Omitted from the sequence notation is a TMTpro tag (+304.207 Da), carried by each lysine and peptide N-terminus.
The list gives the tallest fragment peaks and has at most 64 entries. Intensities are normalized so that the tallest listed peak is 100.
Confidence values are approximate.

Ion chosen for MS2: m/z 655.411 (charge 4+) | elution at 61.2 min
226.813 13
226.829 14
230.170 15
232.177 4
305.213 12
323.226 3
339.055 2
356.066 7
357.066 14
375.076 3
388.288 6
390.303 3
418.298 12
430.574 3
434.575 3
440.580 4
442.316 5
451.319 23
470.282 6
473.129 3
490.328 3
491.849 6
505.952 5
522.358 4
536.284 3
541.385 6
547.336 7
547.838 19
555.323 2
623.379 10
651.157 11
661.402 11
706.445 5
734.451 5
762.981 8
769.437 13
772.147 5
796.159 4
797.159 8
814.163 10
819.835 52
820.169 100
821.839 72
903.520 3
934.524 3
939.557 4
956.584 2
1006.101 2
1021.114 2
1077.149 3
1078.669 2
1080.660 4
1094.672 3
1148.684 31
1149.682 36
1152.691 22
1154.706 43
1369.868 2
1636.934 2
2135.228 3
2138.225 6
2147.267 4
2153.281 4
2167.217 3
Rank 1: LEKDLNSEVVKK
Reliability: almost certain, 99%
Modifications: only the fixed ones; Formula: C93[13C]28H208N20[15N]8O33; Theoretical neutral mass: 2617.6161 Da; Backbone bonds with an ion: 10 of 11; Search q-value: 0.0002; Protein match: Disulfide interchange protein (Bd0789, Q6MPQ8); Residues whose order the peaks leave open: S7-E8
Ions assigned:
- intact tag, 305.213
- a1, 390.303
- b1, 418.298
- y2^2, 442.316
- y1, 451.319
- b3^2, 490.328
- y3^2, 491.849
- y4^2, 541.385
- b2, 547.336
- b4^2, 547.838
- prec-NH3^4, 651.157
- b6^2, 661.402
- y7^2, 706.445
- y11^3, 734.451
- y8^2, 762.981
- b8^2, 769.437
- b4, 1094.672
- b9, 1636.934

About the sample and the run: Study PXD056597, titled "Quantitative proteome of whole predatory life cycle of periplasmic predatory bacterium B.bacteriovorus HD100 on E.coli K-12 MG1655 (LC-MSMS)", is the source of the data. Sample from Bdellovibrio bacteriovorus HD100. Experimental condition: strain: HD100 and K-12 MG1655; material: cell pellet; genotype: wild type; medium: Ca/HEPES buffer. Digestion enzyme: trypsin. The measurements were made on Orbitrap Fusion Lumos.